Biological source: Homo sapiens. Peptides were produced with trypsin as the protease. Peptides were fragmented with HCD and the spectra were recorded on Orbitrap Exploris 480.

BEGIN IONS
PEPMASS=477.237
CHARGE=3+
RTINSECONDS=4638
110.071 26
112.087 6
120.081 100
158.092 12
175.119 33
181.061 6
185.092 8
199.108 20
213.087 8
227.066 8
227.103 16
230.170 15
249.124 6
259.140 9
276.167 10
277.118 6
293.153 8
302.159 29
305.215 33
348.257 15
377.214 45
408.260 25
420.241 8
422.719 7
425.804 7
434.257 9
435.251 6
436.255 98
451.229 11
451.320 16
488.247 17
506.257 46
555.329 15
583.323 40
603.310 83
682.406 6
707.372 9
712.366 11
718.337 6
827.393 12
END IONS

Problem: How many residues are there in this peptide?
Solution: 9 residues in total.

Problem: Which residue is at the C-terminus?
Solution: That is arginine (R).

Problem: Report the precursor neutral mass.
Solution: The calculation (m/z − 1.00728) × 3 returns 1428.689 Da.

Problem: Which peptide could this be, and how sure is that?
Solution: [+304.2071]-MFEDPETTR
Match confidence: 99%

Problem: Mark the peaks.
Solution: 112.087 [immonium R-NH3], 120.081 [immonium F], 158.092 [y1-NH3], 175.119 [y1], 185.092 [internal DP-CO], 199.108 [internal PE-CO], 213.087 [internal DP], 227.103 [internal PE], 249.124 [internal FE-CO], 259.140 [y2-NH3], 276.167 [y2], 277.118 [internal FE], 293.153 [y5-H2O++], 302.159 [y5++], 305.215 [tag ion], 377.214 [y3], 408.260 [a1], 436.255 [b1], 488.247 [y4-H2O], 506.257 [y4], 555.329 [a2], 583.323 [b2], 603.310 [y5], 712.366 [b3], 718.337 [y6], 827.393 [b4]